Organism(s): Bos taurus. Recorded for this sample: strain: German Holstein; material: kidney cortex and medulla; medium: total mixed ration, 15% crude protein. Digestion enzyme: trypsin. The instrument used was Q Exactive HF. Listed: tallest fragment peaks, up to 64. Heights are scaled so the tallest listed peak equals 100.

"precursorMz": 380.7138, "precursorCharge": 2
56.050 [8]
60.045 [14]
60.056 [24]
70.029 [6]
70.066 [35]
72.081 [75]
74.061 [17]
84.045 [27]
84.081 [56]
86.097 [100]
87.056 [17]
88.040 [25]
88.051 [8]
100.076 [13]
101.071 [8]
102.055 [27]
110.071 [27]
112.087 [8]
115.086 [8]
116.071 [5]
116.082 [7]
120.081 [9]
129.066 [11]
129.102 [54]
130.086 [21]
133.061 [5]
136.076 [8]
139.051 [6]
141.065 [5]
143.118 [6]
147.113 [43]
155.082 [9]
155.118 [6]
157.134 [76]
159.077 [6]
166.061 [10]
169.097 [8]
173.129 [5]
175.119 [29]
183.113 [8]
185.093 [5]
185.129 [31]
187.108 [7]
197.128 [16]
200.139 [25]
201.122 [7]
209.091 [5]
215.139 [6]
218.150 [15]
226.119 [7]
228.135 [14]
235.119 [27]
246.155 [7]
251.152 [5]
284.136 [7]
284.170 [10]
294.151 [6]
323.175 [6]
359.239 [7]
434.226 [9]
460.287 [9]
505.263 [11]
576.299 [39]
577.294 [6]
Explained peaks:
immonium S: 60.045
immonium E-H2O: 84.045
immonium K-NH3: 84.081
immonium L/I: 86.097
immonium E: 102.055
y1-H2O+: 129.102
y1-NH3+: 130.086
y1+: 147.113
a2+: 157.134
b2+: 185.129
y2-H2O+: 200.139
y2-NH3+: 201.122
y2+: 218.150
y4+: 434.226
y5+: 505.263
y6+: 576.299
Likeliest peptide: ALAASEAK
ID confidence: almost certain, 98%
Alternatives: n/a
Modified residues: none | Molecular formula: C32H57N9O12 | Calculated mass: 759.4127 Da | Matched intensity: 49% | Backbone bonds with an ion: 5 of 7 | Protein's organism: Bos taurus | Order taken from the database: A1-L2, S5-E6